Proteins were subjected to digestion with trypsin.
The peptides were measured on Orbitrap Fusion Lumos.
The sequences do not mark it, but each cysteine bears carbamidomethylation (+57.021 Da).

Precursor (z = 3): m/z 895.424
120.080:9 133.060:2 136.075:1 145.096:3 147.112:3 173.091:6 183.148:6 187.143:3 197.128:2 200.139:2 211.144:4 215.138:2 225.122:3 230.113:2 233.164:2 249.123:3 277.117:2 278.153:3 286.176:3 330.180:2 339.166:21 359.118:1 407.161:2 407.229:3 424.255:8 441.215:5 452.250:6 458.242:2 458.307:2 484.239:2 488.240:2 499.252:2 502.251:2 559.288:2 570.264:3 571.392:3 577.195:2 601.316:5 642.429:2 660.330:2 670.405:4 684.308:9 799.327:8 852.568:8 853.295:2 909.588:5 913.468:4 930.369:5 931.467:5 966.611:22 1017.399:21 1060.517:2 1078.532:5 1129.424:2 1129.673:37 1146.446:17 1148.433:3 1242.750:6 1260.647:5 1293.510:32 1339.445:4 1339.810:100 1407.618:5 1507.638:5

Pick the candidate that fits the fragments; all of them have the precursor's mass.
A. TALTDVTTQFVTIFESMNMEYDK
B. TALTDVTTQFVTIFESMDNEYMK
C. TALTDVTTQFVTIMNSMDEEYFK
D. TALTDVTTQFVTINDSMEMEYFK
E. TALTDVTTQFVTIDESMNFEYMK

B, TALTDVTTQFVTIFESMDNEYMK. b and y ions matched: 13 for A, 17 for B, 9 for C, 9 for D and 12 for E.

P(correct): 0.99
Assigned peaks: 120.080: Imm-F | 136.075: Imm-Y | 145.096: a2 | 147.112: y1 | 173.091: b2 | 277.117: y4-NH3 2+ | 278.153: y2 | 286.176: b3 | 359.118: DNE internal | 441.215: y3 | 484.239: b5-H2O | 502.251: b5 | 570.264: y4 | 601.316: b6 | 684.308: y5 | 799.327: y6 | 913.468: b9-H2O | 930.369: y7 | 931.467: b9 | 1017.399: y8 | 1060.517: b10-H2O | 1078.532: b10 | 1129.424: y9-NH3 | 1146.446: y9 | 1260.647: b12-H2O | 1293.510: y10 | 1507.638: y12